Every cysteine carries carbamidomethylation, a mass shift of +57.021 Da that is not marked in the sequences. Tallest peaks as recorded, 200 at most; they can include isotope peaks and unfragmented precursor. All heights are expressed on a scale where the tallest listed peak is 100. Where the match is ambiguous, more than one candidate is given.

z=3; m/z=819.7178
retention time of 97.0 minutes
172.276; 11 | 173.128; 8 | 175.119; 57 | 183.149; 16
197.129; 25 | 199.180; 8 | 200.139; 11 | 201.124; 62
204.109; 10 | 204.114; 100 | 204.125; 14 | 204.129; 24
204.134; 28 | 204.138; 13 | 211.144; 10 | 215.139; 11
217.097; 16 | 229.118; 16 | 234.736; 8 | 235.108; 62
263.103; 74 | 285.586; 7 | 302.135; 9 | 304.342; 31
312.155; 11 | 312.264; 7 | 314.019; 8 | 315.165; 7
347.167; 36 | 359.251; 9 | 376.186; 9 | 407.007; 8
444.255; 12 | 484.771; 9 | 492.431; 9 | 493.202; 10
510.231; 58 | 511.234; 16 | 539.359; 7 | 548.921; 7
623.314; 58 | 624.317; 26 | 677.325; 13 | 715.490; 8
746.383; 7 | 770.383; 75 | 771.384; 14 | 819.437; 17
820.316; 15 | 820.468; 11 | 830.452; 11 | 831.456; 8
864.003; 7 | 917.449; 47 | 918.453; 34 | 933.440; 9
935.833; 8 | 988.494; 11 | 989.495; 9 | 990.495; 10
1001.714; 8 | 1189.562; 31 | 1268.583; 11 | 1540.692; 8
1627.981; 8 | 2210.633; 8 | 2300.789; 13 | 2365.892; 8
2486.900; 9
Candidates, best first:
1. FDLTDIREYDGSQFFLYGDR, 99%
Modifications: none | Theoretical neutral mass: 2456.1285 Da | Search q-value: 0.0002 | Precursor neutral mass: 2456.132 Da | Order not fixed by the main ion series: F1-D2, T4-D5, I6-E8, Y9-D10, G11-Q13, G18-D19
Peaks accounted for:
y(1): 175.119
y(3): 347.167
y(4): 510.231
y(5): 623.314
y(6): 770.383
y(7): 917.449
y(10): 1189.562
y(15)^2+: 933.440
b(2): 263.103
b(3): 376.186
b(8): 990.495
b(10): 1268.583
b(13): 1540.692
y(4)-NH3: 493.202
a(2): 235.108
internal-LT-H2O: 197.129
internal-DL-CO: 201.124
internal-LT: 215.139
internal-DL: 229.118
y(4) 13C: 511.234
y(5) 13C: 624.317
y(6) 13C: 771.384
y(7) 13C: 918.453

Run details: Protease used: trypsin. Instrument | Q Exactive.